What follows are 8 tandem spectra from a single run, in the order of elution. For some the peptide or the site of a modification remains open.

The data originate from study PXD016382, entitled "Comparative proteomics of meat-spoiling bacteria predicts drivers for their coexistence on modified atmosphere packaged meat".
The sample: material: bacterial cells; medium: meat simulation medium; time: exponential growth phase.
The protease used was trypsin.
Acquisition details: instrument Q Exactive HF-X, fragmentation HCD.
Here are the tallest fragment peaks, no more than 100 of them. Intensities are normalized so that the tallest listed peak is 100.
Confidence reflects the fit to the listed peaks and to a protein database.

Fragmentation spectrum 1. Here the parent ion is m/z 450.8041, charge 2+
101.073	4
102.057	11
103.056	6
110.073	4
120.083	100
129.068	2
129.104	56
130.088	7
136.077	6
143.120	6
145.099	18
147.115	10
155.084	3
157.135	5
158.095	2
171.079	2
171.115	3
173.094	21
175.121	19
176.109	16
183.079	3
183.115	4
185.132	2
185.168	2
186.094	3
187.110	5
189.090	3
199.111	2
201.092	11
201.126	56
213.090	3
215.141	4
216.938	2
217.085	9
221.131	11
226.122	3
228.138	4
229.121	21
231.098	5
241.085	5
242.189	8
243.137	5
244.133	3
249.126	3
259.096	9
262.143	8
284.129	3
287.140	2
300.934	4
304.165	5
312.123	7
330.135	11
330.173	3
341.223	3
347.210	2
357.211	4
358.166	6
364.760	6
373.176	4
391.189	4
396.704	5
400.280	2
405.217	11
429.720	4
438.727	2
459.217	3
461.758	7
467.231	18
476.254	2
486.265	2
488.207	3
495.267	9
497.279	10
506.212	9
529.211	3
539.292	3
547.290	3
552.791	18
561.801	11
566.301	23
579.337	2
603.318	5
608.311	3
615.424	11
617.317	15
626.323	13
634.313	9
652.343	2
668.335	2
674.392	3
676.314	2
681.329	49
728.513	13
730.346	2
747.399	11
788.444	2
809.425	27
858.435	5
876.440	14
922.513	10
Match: TALGGILKK
Match probability: 0.60
Marked peaks: y1-H2O (129.104) | y1-NH3 (130.088) | a2 (145.099) | y1 (147.115) | b2-H2O (155.084) | b2 (173.094) | y7++ (364.760) | y8++ (400.280) | y6 (615.424) | y7 (728.513)

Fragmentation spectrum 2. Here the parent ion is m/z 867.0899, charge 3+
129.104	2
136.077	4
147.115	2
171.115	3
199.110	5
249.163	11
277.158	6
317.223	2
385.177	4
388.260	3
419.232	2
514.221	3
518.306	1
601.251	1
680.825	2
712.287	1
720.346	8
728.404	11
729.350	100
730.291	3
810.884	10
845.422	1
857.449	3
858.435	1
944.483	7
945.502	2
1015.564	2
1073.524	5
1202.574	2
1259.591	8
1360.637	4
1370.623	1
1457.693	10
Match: M[Oxidation]DKGDIIIDGGNSNYKDNLEQNK selected as M+2
Match probability: 0.30
Marked peaks: y1-H2O (129.104) | imm. Y (136.077) | y1 (147.115)

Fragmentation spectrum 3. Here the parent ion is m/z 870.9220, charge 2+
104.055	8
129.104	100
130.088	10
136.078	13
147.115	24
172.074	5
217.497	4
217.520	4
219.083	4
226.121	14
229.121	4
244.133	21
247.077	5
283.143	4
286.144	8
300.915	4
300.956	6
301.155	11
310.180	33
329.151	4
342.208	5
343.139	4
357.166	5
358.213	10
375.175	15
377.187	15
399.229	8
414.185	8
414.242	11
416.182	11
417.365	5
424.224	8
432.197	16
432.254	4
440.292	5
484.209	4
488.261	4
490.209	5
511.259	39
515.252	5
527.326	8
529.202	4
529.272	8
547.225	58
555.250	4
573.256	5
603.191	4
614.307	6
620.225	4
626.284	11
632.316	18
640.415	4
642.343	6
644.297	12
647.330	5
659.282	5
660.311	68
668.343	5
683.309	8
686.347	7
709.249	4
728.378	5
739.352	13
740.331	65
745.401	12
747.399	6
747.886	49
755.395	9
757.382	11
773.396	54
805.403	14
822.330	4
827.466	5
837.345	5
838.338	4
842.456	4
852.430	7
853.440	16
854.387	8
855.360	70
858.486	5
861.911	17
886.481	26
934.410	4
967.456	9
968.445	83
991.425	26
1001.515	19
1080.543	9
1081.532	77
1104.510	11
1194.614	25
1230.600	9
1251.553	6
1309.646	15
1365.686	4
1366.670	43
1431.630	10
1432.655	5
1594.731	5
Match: MDKGDIIIDGGN[Deamidated]SNYK
Match probability: 0.99
Marked peaks: imm. M (104.055) | y1-H2O (129.104) | y1-NH3 (130.088) | imm. Y (136.078) | y1 (147.115) | a2 (219.083) | internal DI (229.121) | internal DK (244.133) | b2 (247.077) | internal GDI (286.144) | internal DKG (301.155) | y2 (310.180) | internal DII (342.208) | b3-H2O (357.166) | b3 (375.175) | internal GDII (399.229) | b4-H2O (414.185) | internal KGDI (414.242) | internal DKGD (416.182) | y3 (424.224) | b4 (432.197) | y4 (511.259) | b5 (547.225) | y5 (626.284) | a6 (632.316) | b6 (660.311) | y6 (683.309) | y7 (740.331) | a7 (745.401) | y14++ (747.886) | b7 (773.396) | y15++ (805.403) | y8-H2O (837.345) | y8-NH3 (838.338) | y8 (855.360) | a8 (858.486) | p-H2O++ (861.911) | b8 (886.481) | y9 (968.445) | b9 (1001.515) | y10 (1081.532) | y11 (1194.614) | y12 (1309.646) | y13 (1366.670) | b15 (1594.731)

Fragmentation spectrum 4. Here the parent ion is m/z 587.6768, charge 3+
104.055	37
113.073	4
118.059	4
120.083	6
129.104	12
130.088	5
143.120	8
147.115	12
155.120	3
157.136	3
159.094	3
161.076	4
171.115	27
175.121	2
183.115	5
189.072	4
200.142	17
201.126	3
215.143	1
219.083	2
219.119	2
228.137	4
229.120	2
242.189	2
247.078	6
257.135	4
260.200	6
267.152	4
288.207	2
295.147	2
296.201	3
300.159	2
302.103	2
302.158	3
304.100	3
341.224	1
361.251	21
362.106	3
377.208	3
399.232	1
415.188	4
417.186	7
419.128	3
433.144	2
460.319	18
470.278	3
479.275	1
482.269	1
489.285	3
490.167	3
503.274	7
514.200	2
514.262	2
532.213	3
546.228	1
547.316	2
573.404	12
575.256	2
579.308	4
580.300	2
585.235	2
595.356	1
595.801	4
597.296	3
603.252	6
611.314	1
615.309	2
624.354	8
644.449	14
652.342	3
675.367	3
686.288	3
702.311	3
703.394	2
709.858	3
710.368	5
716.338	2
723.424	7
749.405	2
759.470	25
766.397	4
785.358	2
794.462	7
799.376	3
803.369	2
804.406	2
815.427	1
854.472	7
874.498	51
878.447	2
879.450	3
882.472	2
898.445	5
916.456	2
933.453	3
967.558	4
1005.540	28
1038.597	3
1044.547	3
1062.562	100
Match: KGVNAPGVAIN[Ammonia-loss]LPGITEK
Match probability: 0.35
Marked peaks: y1-H2O (129.104) | y1-NH3 (130.088) | y1 (147.115) | y3 (377.208) | b5 (470.278) | y5 (547.316) | b7 (624.354) | b8 (723.424) | b9 (794.462) | y8 (854.472) | y9 (967.558) | y10 (1038.597)

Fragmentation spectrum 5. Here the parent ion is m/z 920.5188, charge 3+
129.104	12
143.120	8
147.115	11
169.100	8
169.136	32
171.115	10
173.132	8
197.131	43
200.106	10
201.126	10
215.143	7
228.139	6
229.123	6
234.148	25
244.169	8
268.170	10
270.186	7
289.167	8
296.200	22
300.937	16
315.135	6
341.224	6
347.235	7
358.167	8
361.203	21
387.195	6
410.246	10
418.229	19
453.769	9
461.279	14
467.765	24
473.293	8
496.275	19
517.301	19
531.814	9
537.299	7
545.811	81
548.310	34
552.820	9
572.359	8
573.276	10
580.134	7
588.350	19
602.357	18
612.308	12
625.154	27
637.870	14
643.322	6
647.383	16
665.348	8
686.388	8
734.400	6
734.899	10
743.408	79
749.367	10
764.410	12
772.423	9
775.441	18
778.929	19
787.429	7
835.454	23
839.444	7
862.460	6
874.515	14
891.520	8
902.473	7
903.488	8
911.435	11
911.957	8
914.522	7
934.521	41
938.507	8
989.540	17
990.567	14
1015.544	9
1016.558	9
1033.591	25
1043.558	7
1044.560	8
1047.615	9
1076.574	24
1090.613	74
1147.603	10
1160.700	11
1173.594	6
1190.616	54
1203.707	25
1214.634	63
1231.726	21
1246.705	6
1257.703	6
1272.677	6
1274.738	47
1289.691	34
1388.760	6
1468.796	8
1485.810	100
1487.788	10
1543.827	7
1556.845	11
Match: [Carbamyl]-LKDHQVAVVGIAPVVNSDVQVSNISK
Match probability: 0.85
Marked peaks: a1 (129.104) | internal VA-CO (143.120) | y1 (147.115) | internal AP (169.100) | internal PV-CO (169.136) | internal VA (171.115) | internal IS-CO (173.132) | internal PV (197.131) | internal IS (201.126) | internal QV (228.139) | y2 (234.148) | b2-NH3 (268.170) | internal VAV (270.186) | internal PVV (296.200) | internal VGIA (341.224) | y3 (347.235) | internal PVVN (410.246) | b7++ (418.229) | y4 (461.279) | b8++ (467.765) | b9++ (517.301) | b10-NH3++ (537.299) | b10++ (545.811) | y5 (548.310) | b11++ (602.357) | internal PVVNSD (612.308) | b12++ (637.870) | y6 (647.383) | b5 (665.348) | y14-H2O++ (734.400) | y14-NH3++ (734.899) | y14++ (743.408) | b6 (764.410) | y7 (775.441) | y15++ (778.929) | b7 (835.454) | y8 (874.515) | p-H2O+++ (914.522) | b8 (934.521) | y9 (989.540) | b9-NH3 (1016.558) | b9 (1033.591) | y10 (1076.574) | b10 (1090.613) | y11-NH3 (1173.594) | y11 (1190.616) | b11 (1203.707) | b12-NH3 (1257.703) | b12 (1274.738) | y12 (1289.691) | y13 (1388.760) | y14-NH3 (1468.796) | y14 (1485.810) | y15 (1556.845)

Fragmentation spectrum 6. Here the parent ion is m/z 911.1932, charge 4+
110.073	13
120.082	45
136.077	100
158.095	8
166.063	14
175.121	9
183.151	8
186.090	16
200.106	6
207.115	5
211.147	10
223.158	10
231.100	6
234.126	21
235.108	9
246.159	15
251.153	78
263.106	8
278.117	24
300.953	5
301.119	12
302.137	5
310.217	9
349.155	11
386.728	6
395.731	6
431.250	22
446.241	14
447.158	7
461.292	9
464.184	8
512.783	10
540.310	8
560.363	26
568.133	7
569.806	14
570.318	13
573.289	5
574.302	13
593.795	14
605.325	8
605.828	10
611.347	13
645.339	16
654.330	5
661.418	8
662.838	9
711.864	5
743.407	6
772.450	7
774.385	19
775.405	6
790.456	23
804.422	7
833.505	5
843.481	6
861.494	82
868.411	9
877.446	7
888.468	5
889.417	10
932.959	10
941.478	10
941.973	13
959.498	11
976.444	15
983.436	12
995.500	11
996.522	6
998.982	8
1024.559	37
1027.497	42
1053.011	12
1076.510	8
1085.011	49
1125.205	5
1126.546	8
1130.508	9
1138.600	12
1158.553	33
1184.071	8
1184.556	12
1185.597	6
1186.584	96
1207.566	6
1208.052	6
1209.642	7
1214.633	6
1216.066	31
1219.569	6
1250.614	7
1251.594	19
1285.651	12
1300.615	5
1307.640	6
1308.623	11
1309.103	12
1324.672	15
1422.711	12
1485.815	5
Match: LHPLVTEAYNADFDGDQM[Oxidation]AIHVPLSDEAQAEAR selected as M+2
Match probability: 0.99
Marked peaks: imm. H (110.073) | imm. F (120.082) | imm. Y (136.077) | y1-NH3 (158.095) | y1 (175.121) | internal PL-CO (183.151) | internal NA (186.090) | internal AQ (200.106) | internal PL (211.147) | a2 (223.158) | internal TE (231.100) | y2 (246.159) | b2 (251.153) | internal DF (263.106) | internal YN (278.117) | internal NAD (301.119) | internal TEA (302.137) | internal PLV (310.217) | internal AYN (349.155) | b7-H2O++ (386.728) | b7++ (395.731) | b8++ (431.250) | y4 (446.241) | b4 (461.292) | internal YNAD (464.184) | b9++ (512.783) | internal PLVTE (540.310) | b5 (560.363) | b10++ (569.806) | y5 (574.302) | y11++ (593.795) | b11++ (605.325) | b11++ isotope (605.828) | internal PLVTEA (611.347) | y6 (645.339) | b12-NH3++ (654.330) | b6 (661.418) | b12++ (662.838) | y13++ (711.864) | b7-H2O (772.450) | y7 (774.385) | b7 (790.456) | b8-H2O (843.481) | b8 (861.494) | y16++ (877.446) | y8 (889.417) | y17-NH3++ (932.959) | y17++ (941.478) | y17++ isotope (941.973) | y9 (976.444) | y19-CH4SO++ (995.500) | y18++ (998.982) | b9 (1024.559) | y19++ (1027.497) | y20-CH4SO++ (1053.011) | y20++ (1085.011) | y21-CH4SO++ (1126.546) | b10 (1138.600) | y21++ (1158.553) | y11 (1186.584) | b11 (1209.642) | y22++ (1216.066) | y12 (1285.651) | b12-NH3 (1307.640) | b12 (1324.672) | y13 (1422.711)

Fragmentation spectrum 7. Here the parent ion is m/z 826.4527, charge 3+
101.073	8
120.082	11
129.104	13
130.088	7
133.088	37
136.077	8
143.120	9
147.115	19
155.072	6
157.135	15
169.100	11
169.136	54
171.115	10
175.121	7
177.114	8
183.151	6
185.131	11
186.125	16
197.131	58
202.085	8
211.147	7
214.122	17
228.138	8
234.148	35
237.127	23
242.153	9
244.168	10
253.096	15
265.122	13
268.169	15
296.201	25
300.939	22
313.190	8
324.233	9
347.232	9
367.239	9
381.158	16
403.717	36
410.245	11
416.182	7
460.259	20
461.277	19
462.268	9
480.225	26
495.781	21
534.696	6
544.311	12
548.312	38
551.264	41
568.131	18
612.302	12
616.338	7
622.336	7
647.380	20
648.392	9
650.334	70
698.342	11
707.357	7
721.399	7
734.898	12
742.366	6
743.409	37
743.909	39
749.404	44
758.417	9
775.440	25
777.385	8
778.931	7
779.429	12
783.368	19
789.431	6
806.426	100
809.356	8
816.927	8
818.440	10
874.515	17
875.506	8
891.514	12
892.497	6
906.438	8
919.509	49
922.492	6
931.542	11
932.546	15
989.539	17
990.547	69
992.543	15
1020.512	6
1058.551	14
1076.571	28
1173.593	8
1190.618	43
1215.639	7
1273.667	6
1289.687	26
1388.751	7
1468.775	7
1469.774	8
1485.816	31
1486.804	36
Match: DHQVAVVGIAPVVNSDVQVSNISK selected as M+2
Match probability: 0.99
Marked peaks: imm. Q (101.073) | y1-H2O (129.104) | y1-NH3 (130.088) | internal VA-CO (143.120) | y1 (147.115) | internal IA-CO (157.135) | internal AP (169.100) | internal PV-CO (169.136) | internal VA (171.115) | internal IA (185.131) | internal VN-CO (186.125) | internal PV (197.131) | internal NS (202.085) | internal VN (214.122) | internal QV (228.138) | y2 (234.148) | internal GIA (242.153) | b2 (253.096) | internal APV (268.169) | internal PVV (296.201) | internal VVN (313.190) | y3 (347.232) | internal APVV (367.239) | b3 (381.158) | b8++ (403.717) | internal PVVN (410.245) | internal VNSD (416.182) | b9++ (460.259) | y4 (461.277) | b4 (480.225) | b10++ (495.781) | b11++ (544.311) | y5 (548.312) | b5 (551.264) | internal PVVNSD (612.302) | a6 (622.336) | y6 (647.380) | b6 (650.334) | y14++ (743.409) | b15++ (743.909) | b7 (749.404) | y7-NH3 (758.417) | y7 (775.440) | y15++ (778.931) | y15++ isotope (779.429) | b8 (806.426) | y8 (874.515) | a9 (891.514) | b9 (919.509) | y9 (989.539) | b10 (990.547) | y10-H2O (1058.551) | y10 (1076.571) | y11-NH3 (1173.593) | y11 (1190.618) | y12 (1289.687) | y13 (1388.751) | y14-NH3 (1468.775) | y14-NH3 isotope (1469.774) | y14 (1485.816)

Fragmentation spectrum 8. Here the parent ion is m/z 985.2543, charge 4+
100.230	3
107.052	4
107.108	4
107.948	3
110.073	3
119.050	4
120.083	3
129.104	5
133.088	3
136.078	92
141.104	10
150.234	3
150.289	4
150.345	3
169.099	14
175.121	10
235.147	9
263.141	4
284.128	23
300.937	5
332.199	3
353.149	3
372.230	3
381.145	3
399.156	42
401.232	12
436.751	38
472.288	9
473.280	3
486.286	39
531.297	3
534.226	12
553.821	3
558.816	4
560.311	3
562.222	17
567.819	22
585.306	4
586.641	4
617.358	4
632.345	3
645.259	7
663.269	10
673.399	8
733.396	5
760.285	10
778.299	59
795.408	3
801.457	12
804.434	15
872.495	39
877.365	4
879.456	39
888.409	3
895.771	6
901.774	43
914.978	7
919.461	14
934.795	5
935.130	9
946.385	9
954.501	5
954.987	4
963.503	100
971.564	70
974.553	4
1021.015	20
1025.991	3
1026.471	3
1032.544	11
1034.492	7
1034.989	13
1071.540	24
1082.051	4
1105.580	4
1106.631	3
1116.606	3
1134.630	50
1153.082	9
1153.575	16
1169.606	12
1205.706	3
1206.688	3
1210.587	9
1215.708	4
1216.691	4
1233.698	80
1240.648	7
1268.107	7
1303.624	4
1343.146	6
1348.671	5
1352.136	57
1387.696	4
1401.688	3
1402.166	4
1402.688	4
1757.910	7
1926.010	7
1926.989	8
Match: KGSVTSIQAVYVPADDYTDPAPATTFAHLDATTNLER selected as M+2
Match probability: 0.99
Marked peaks: imm. H (110.073) | imm. F (120.083) | imm. Y (136.078) | b2-NH3 (169.099) | y1 (175.121) | internal VY-CO (235.147) | internal VY (263.141) | internal PAD (284.128) | b4 (372.230) | internal PADD (399.156) | b8++ (401.232) | b9++ (436.751) | b5 (473.280) | b10++ (486.286) | y4 (531.297) | b11-H2O++ (558.816) | b6 (560.311) | internal PADDY (562.222) | b11++ (567.819) | y10++ (585.306) | y16+++ (586.641) | b12++ (617.358) | y5 (632.345) | internal PADDYT (663.269) | b7 (673.399) | y6 (733.396) | y14++ (795.408) | b8 (801.457) | y7 (804.434) | b9 (872.495) | y16++ (879.456) | y25+++ (901.774) | y17++ (914.978) | y8 (919.461) | y26+++ (934.795) | y26+++ isotope (935.130) | y18-H2O++ (954.501) | y18-NH3++ (954.987) | y18++ (963.503) | b10 (971.564) | y19++ (1021.015) | y9 (1032.544) | y20++ (1071.540) | a11 (1106.631) | b11 (1134.630) | y21++ (1153.082) | y21++ isotope (1153.575) | y10 (1169.606) | a12 (1205.706) | y22++ (1210.587) | b12 (1233.698) | y11 (1240.648) | y23++ (1268.107) | y24++ (1303.624) | y25-H2O++ (1343.146) | b26++ (1348.671) | y25++ (1352.136) | y26++ (1401.688) | y16 (1757.910) | y18 (1926.010)